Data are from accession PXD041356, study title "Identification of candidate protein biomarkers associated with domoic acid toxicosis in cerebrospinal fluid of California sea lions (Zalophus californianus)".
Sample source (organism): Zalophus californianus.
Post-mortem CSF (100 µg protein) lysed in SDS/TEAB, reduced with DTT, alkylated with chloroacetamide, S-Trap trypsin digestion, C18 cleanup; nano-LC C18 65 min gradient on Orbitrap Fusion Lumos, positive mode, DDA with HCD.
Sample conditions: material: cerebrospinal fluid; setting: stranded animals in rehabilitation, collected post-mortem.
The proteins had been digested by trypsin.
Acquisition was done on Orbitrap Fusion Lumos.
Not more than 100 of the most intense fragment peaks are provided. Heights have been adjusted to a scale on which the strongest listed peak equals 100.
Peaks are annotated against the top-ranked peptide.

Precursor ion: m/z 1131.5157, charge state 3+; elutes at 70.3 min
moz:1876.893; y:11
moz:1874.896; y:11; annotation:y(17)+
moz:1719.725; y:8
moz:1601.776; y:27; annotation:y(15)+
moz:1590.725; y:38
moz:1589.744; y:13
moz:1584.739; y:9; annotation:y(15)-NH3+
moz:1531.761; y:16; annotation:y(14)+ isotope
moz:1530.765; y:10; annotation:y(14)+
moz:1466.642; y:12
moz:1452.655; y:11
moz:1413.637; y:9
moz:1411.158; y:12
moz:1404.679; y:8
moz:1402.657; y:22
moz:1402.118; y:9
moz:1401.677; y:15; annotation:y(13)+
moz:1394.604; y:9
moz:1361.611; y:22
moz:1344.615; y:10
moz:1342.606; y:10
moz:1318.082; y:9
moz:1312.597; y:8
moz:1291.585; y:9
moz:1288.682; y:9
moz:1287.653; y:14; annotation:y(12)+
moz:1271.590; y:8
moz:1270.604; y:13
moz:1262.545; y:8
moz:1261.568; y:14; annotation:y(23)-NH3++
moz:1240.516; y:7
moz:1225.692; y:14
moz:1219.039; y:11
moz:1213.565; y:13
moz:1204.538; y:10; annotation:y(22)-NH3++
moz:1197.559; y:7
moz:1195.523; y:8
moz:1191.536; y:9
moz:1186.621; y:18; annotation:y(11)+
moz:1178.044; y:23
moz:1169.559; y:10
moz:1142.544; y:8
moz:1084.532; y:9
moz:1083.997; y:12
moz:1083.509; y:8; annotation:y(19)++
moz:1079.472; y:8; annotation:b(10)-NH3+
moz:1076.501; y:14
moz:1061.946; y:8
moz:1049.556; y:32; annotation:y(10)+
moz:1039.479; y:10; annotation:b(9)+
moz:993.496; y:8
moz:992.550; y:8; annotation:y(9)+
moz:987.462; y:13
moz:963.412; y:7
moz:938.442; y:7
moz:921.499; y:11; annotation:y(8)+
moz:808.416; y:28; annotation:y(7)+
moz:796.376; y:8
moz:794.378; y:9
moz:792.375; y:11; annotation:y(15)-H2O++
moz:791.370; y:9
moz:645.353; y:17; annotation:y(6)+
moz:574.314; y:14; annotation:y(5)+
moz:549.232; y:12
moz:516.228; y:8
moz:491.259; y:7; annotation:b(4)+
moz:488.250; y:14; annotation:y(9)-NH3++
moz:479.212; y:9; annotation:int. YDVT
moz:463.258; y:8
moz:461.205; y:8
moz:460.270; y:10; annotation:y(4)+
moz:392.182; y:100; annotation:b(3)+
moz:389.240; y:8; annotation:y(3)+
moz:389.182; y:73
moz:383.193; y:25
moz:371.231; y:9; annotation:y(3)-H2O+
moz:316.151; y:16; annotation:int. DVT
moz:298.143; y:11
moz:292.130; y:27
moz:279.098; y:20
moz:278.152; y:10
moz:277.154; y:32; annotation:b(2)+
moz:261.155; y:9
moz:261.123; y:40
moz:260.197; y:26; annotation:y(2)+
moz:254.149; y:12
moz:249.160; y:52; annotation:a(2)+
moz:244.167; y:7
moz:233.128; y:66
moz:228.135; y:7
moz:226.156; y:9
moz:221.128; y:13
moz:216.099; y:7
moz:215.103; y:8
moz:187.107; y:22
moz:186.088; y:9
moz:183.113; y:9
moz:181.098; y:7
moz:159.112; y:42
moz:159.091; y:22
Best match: LYDVTFDNAGMYQC[Carbamidomethyl]IAENTHGAIYANAELK (strong, 90%)
Modifications: carbamidomethylation on C14 | Elemental formula: C149H222N38O49S2 | Calculated monoisotopic mass: 3391.5489 Da | Precursor error: -7.0 ppm | Intensity explained: 37% | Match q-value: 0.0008 | Protein: Contactin-1 (CNTN1, A0A6J2D2P5) | Neutral mass: 3391.525 Da | Order taken from the database: L1-Y2, T5-A9, G10-M11, Y12-Q13, C14-I15, L29-K30